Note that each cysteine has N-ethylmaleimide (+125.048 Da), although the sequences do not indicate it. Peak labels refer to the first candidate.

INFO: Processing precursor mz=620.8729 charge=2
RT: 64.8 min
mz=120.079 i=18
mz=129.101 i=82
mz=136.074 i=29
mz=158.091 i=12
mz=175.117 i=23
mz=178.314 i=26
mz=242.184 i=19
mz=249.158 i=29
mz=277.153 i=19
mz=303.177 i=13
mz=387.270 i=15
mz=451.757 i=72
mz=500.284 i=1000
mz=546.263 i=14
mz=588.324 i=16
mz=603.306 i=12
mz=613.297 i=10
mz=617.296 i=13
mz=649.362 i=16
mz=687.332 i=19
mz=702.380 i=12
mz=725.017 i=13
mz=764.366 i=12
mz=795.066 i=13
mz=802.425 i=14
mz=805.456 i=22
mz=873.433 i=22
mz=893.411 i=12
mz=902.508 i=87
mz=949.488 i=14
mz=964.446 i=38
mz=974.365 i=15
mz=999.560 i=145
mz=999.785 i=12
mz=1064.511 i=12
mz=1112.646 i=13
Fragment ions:
120.079	immonium F
158.091	y1-NH3
175.117	y1
242.184	b2
387.270	y3
451.757	y8^2
500.284	y9^2
613.297	internal PPGVFD
649.362	y5
805.456	y7
902.508	y8
999.560	y9
1112.646	y10
Potential peptides:
- KLPPGVFDIVR [0.99]
Formula: C59H97N15O14
Theoretical neutral mass: 1239.7339 Da
Precursor error: -2.2 ppm
Share of listed intensity explained: 76%
Cleavages seen: 7 of 10

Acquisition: The study's record names Yarrowia lipolytica and Rhodotorula toruloides. Recorded for this sample: strain: IFO0880; material: cells; method: label-free data-dependent acquisition, Orbitrap Fusion Lumos. The proteins were cleaved with trypsin. Fragmentation used: HCD.